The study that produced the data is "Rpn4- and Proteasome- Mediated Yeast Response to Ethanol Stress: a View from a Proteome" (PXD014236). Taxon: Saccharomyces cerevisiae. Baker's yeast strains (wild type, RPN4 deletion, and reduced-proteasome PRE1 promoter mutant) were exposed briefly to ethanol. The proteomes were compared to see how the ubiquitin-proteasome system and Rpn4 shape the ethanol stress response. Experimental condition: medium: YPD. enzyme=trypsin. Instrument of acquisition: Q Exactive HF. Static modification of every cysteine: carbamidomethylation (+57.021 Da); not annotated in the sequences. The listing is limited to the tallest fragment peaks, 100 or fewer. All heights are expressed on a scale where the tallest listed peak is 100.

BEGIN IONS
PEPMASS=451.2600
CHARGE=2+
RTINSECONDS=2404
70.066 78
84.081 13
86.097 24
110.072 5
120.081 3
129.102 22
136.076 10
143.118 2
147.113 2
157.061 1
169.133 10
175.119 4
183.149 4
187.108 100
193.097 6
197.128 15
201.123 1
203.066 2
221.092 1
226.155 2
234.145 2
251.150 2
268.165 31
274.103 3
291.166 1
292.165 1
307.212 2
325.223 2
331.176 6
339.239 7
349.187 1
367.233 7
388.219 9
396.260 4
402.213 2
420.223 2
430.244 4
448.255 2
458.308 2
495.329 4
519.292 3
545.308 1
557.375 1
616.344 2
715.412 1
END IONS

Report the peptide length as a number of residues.
9 residues.

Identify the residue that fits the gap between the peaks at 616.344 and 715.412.
Difference 99.068, in line with valine (V) (residue mass 99.068).

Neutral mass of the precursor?
M = (m/z − 1.00728) × 2 = 900.505 Da.

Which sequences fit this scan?
GYKPVAVPA
Probability correct: 95%

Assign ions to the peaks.
| m/z | ion |
|---|---|
| 187.11 | y2 |
| 221.09 | b2 |
| 349.19 | b3 |
| 545.31 | b5 |
| 616.34 | b6 |
| 715.41 | b7 |
| 268.17 | y3-H2O |
| 331.18 | b3-H2O |
| 193.10 | a2 |
| 169.13 | internal-PV-CO |
| 197.13 | internal-PV |
| 226.16 | internal-KP |
| 292.17 | internal-YK |
| 325.22 | internal-KPV |
| 367.23 | internal-PVAV |
| 396.26 | internal-KPVA |
| 70.07 | imm. P |
| 84.08 | imm. K-NH3 |
| 136.08 | imm. Y |

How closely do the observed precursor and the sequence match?
The mass error is -1.6 ppm, as the calculated m/z is 451.2607.

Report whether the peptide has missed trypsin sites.
No.

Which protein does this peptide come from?
Pyruvate decarboxylase isozyme 1 (PDC1, P06169), residues 343 to 351.